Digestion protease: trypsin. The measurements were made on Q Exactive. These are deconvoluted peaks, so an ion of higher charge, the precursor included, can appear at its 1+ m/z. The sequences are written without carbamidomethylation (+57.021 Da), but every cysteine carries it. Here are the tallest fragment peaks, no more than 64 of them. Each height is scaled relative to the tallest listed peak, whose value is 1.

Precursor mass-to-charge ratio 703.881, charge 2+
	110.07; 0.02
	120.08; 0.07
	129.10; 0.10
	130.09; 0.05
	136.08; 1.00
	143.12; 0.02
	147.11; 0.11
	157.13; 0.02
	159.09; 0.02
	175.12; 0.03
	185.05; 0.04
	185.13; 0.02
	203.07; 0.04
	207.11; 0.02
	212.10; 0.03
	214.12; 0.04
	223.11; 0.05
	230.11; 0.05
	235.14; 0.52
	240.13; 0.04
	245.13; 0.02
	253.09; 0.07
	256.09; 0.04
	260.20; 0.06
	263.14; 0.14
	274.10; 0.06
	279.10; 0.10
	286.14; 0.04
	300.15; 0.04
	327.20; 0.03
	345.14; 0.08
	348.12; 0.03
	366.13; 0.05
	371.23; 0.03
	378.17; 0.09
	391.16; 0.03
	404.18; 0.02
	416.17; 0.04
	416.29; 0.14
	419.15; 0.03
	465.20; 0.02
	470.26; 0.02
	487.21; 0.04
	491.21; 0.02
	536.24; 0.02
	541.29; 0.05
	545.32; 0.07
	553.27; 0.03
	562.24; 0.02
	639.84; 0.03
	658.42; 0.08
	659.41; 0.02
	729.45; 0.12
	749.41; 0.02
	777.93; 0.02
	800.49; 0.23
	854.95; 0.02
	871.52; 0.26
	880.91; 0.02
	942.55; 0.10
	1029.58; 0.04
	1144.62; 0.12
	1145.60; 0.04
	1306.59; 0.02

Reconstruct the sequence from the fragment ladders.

Precursor m/z = 703.881, charge = 2+, neutral mass = 1405.747 Da.

With water plus a proton (19.018) as the starting point, the y ladder from the C-terminus reads:
y1 147.11: +128.09 = K
y2 260.20: +113.09 = L/I
y 416.29: +156.09 = perhaps R, or G + V (order unknown)
y 545.32: +129.03 = E
y 658.42: +113.10 = L/I
y 729.45: +71.03 = A
y 800.49: +71.04 = A
y 871.52: +71.03 = A
y 942.55: +71.03 = A
y 1029.58: +87.03 = S
y 1144.62: +115.04 = D
Remainder from the last y ion to MH+: 262.13 = perhaps V + Y (order unknown)

b series (read from the N-terminus; start 1.007, a proton):
b2 263.14: +262.13 = perhaps V + Y (order unknown)
b3 378.17: +115.03 = D
b4 465.20: +87.03 = S
b5 536.24: +71.04 = A

That gives [262.13]DSAAAALE[156.09]LK; these steps do not settle the rest. I and L are not distinguished.

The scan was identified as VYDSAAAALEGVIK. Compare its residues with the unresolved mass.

- VY: calculated 262.132, observed 262.13
- GV: calculated 156.090, observed 156.09
Peptide mass: 1405.745 Da (calculated).

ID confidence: confident, 99%
Marked peaks: 129.10 = y(1)-H2O, 130.09 = y(1)-NH3, 136.08 = imm. Y, 147.11 = y(1), 157.13 = internal-AL-CO, 185.05 = internal-DS-H2O, 185.13 = internal-AL, 203.07 = internal-DS, 212.10 = internal-SAA-H2O, 214.12 = internal-AAA, 230.11 = internal-SAA, 235.14 = a(2), 245.13 = b(2)-H2O, 256.09 = internal-DSA-H2O, 260.20 = y(2), 263.14 = b(2), 274.10 = internal-DSA, 279.10 = internal-YD, 286.14 = internal-EGV, 327.20 = internal-AAAL, 345.14 = internal-DSAA, 348.12 = internal-YDS-H2O, 366.13 = internal-YDS, 378.17 = b(3), 416.29 = y(4), 465.20 = b(4), 536.24 = b(5), 545.32 = y(5), 658.42 = y(6), 729.45 = y(7), 800.49 = y(8), 871.52 = y(9), 942.55 = y(10), 1029.58 = y(11), 1144.62 = y(12)